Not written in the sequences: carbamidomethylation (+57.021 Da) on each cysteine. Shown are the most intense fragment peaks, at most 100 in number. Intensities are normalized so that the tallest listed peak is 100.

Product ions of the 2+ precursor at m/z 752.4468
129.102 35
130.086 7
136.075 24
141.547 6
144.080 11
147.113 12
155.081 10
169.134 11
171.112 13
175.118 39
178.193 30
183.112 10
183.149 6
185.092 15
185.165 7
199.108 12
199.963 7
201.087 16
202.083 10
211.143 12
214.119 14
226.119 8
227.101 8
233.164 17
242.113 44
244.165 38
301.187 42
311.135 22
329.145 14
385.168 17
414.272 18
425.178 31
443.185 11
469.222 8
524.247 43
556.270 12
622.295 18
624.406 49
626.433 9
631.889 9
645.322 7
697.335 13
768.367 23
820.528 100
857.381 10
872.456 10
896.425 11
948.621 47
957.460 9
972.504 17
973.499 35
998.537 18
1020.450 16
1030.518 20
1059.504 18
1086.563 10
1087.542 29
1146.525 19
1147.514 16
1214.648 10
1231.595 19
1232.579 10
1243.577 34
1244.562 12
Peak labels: 147.11 y1, 244.17 y2, 301.19 y3, 414.27 y4, 624.41 y6, 820.53 y8, 948.62 y9, 631.89 y12 2+, 242.11 b2, 329.15 b3, 443.19 b4, 556.27 b5, 129.10 y1-H2O, 130.09 y1-NH3, 311.14 b3-H2O, 425.18 b4-H2O, 214.12 a2
Call: (+27.99)-NVSNLKPVPLIGPK
Chance of being right: 90%
Mods: formylation on the N-terminus | Formula: C69H118N18O19 | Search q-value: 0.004 | Source protein: Saccharopine dehydrogenase-like oxidoreductase (SCCPDH, Q8NBX0) | Protein positions: 215-228 | Organism: Homo sapiens | Observed mass: 1502.879 Da

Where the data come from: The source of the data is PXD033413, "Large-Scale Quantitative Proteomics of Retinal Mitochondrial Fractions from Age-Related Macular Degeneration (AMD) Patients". Species sampled: Homo sapiens. The sample: material: retinal pigment epithelium, organelle-enriched fraction; clinical group: early AMD (Minnesota Grading System stage 2). Protease for the digest: trypsin. Measured on Orbitrap Fusion Lumos.